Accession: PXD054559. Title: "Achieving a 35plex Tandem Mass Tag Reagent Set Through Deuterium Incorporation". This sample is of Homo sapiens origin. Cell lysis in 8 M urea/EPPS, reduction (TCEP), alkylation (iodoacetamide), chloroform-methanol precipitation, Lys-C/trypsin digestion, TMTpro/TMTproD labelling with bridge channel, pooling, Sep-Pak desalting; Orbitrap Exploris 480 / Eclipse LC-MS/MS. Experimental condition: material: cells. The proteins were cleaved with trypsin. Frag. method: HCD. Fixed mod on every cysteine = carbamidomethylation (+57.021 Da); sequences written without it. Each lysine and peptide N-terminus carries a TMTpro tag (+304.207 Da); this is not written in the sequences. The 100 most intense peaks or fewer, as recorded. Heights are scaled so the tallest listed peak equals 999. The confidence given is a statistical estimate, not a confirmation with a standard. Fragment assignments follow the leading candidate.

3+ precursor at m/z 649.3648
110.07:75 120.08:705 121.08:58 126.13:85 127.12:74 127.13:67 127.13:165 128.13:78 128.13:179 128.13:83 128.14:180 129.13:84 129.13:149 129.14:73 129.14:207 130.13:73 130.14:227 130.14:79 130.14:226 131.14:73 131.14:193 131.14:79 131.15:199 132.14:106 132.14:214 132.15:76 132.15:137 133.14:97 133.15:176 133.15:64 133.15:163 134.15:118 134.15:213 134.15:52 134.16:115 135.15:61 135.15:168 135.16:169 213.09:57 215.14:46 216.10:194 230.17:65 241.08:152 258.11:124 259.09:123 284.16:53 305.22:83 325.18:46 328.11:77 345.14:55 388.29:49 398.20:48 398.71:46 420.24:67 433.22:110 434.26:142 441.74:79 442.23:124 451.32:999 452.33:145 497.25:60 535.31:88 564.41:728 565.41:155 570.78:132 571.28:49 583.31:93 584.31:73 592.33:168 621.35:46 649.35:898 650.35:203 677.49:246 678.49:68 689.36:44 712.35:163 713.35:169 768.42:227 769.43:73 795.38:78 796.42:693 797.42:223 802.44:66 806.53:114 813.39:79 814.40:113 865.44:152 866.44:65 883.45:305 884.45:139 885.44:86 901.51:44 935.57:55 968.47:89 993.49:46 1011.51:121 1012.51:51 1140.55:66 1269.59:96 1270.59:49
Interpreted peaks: 451.32 [y1]; 564.41 [y2]; 677.49 [y3]; 806.53 [y4]; 935.57 [y5]; 434.26 [b1]; 535.31 [b2]; 592.33 [b3]; 796.42 [b5]; 883.45 [b6]; 1011.51 [b7]; 1140.55 [b8]; 1269.59 [b9]; 865.44 [b6-H2O]; 993.49 [b7-H2O]; 768.42 [a5]; 216.10 [internal-SQ]; 241.08 [internal-EE-H2O]; 258.11 [internal-QE]; 259.09 [internal-EE]; 345.14 [internal-SQE]; 120.08 [imm(F)]; 305.22 [cleaved tag]; 126.13 [reporter ion]; 127.12 [reporter ion]; 127.13 [reporter ion]; 127.13 [reporter ion]; 128.13 [reporter ion]; 128.13 [reporter ion]; 128.13 [reporter ion]; 128.14 [reporter ion]; 129.13 [reporter ion]; 129.13 [reporter ion]; 129.14 [reporter ion]; 129.14 [reporter ion]; 130.13 [reporter ion]; 130.14 [reporter ion]; 130.14 [reporter ion]; 130.14 [reporter ion]; 131.14 [reporter ion]; 131.14 [reporter ion]; 131.14 [reporter ion]; 131.15 [reporter ion]; 132.14 [reporter ion]; 132.14 [reporter ion]; 132.15 [reporter ion]; 132.15 [reporter ion]; 133.14 [reporter ion]; 133.15 [reporter ion]; 133.15 [reporter ion]; 133.15 [reporter ion]; 134.15 [reporter ion]; 134.15 [reporter ion]; 134.15 [reporter ion]; 134.16 [reporter ion]; 135.15 [reporter ion]; 135.15 [reporter ion]; 135.16 [reporter ion]; 121.08 [imm(F) isotope]; 452.33 [y1 isotope]; 565.41 [y2 isotope]; 678.49 [y3 isotope]; 769.43 [a5 isotope]; 797.42 [b5 isotope]; 866.44 [b6-H2O isotope]; 884.45 [b6 isotope]; 1012.51 [b7 isotope]; 1270.59 [b9 isotope]
Proposed peptide: ETGGFSQEELLK
Confidence: 99%
Matched intensity: 77%; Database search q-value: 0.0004; Protein match: Ribosomal RNA processing protein 1 homolog B (RRP1B, Q14684); Position in protein: 42-53; Measured neutral mass: 1945.073 Da; Order taken from the database: G4-F5